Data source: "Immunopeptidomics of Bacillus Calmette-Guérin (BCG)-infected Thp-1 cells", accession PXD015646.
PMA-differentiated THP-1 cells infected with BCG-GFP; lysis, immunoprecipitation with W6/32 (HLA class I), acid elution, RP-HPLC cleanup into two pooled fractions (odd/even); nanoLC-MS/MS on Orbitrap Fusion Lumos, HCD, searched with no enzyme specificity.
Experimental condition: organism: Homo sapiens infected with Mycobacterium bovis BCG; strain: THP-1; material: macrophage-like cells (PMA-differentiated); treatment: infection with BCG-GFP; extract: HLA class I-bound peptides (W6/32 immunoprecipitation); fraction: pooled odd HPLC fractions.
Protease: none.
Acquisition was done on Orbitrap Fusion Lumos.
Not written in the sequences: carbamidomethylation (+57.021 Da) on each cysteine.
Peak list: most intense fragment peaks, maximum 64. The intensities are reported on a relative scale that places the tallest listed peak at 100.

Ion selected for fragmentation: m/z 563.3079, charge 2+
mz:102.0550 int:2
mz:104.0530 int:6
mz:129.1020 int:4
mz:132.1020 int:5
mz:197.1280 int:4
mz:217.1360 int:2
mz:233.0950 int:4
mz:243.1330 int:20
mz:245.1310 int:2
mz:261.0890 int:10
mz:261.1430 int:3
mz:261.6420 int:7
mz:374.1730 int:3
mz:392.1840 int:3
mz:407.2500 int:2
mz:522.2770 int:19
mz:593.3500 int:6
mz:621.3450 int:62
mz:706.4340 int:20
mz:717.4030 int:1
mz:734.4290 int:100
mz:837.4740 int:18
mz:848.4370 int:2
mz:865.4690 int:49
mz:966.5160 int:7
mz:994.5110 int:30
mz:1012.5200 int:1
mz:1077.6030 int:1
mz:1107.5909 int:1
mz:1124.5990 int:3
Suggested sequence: RLHDVLMEL
How sure: high, 99%
Mods: none
Molecular formula: C49H84N14O14S
Monoisotopic mass: 1124.6012 Da
Share of listed intensity explained: 96%
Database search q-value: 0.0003
Protein match: Utrophin (UTRN, P46939)
Matched peaks: 102.0550 = Imm-E, 104.0530 = Imm-M, 132.1020 = y1, 217.1360 = int(LM-CO), 233.0950 = int(ME-CO), 243.1330 = y2-H2O, 245.1310 = int(LM), 261.0890 = int(ME), 261.1430 = y2, 261.6420 = b4++, 374.1730 = y3-H2O, 392.1840 = y3, 407.2500 = b3, 522.2770 = b4, 593.3500 = a5, 621.3450 = b5, 706.4340 = a6, 717.4030 = b6-NH3, 734.4290 = b6, 837.4740 = a7, 848.4370 = b7-NH3, 865.4690 = b7, 966.5160 = a8, 994.5110 = b8